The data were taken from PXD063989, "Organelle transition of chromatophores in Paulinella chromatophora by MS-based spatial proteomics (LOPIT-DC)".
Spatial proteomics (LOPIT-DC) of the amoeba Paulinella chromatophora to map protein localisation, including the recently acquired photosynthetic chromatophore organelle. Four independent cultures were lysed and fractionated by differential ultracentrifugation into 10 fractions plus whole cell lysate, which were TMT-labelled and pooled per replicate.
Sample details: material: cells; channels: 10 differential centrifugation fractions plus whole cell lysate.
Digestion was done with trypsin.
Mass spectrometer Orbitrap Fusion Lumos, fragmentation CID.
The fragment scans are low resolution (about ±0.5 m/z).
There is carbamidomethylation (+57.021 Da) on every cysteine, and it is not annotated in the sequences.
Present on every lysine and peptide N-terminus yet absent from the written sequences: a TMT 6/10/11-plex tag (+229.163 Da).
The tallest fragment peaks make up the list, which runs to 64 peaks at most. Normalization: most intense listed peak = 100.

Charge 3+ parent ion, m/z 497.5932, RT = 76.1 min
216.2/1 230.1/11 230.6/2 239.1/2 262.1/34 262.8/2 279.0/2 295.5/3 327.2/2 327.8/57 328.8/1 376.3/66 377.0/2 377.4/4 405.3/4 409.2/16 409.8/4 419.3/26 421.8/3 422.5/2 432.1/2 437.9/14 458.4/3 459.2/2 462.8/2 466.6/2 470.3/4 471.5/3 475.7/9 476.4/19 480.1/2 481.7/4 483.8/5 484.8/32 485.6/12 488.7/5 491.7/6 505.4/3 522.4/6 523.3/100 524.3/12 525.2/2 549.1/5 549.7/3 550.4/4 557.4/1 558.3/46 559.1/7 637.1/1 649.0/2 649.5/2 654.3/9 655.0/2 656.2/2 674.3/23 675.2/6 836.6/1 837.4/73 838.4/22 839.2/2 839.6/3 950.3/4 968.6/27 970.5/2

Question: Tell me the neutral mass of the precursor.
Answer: That works out to 1489.758 Da: (m/z − 1.00728) × 3.

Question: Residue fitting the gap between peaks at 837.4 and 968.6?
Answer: The interval measures 131.2 and matches methionine (M), residue mass 131.0.

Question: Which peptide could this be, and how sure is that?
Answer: DLTDYMM[Oxidation]K
Assignment confidence: confident
Could also be: none found

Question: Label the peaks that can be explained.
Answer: 262.1: y2(2+) | 327.8: y3(2+) | 376.3: y1 | 409.2: y4(2+) | 419.3: b5(2+) | 475.7: b6-H2O(2+) | 484.8: b6(2+) | 523.3: y2 | 524.3: y2 iso1 | 558.3: b7(2+) | 654.3: y3 | 674.3: b4 | 675.2: b4 iso1 | 837.4: b5 | 838.4: b5 iso1 | 968.6: b6

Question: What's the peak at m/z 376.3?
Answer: That's y1 at m/z 376.3, in other words the last residue (K), charge 1+.

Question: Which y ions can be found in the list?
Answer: y1, y2, y3 and y4.

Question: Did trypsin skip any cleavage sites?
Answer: No missed sites.

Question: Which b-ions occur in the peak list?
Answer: b4, b5, b6 and b7.